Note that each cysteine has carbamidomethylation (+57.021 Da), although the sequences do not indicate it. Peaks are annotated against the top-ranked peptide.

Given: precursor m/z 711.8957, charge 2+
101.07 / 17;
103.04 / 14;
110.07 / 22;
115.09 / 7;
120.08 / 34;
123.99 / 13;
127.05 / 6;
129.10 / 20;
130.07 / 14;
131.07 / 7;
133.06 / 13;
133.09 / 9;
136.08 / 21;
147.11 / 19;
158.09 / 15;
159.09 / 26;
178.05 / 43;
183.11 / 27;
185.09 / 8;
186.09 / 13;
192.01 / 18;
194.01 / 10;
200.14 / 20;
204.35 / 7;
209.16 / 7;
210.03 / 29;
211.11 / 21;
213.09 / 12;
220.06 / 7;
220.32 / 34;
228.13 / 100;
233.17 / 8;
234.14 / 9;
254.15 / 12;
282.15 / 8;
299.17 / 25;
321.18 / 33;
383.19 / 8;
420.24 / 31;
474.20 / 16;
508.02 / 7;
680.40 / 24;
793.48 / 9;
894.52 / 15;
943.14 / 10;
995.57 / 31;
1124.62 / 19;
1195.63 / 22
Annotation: y1 at 147.11, y2 at 234.14, y3 at 321.18, y4 at 420.24, y6 at 680.40, y7 at 793.48, y8 at 894.52, y9 at 995.57, y10 at 1124.62, y11 at 1195.63, b2 at 228.13, b3 at 299.17, y1-H2O at 129.10, b2-NH3 at 211.11, b3-NH3 at 282.15, a2 at 200.14, internal NA-CO at 158.09, internal NA at 186.09, immonium F at 120.08
What it could be:
  LNAETTLFIVSSK	99%
Modified residues: none
Calculated mass: 1421.7766 Da
Share of listed intensity explained: 52%
Bond coverage: 10 of 12
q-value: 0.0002
Precursor neutral mass: 1421.777 Da
Order taken from the database: L1-N2, F8-I9

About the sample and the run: The digesting enzyme was trypsin. Acquisition was done on Orbitrap Fusion. Note that fragments of known charge are reported as if singly charged.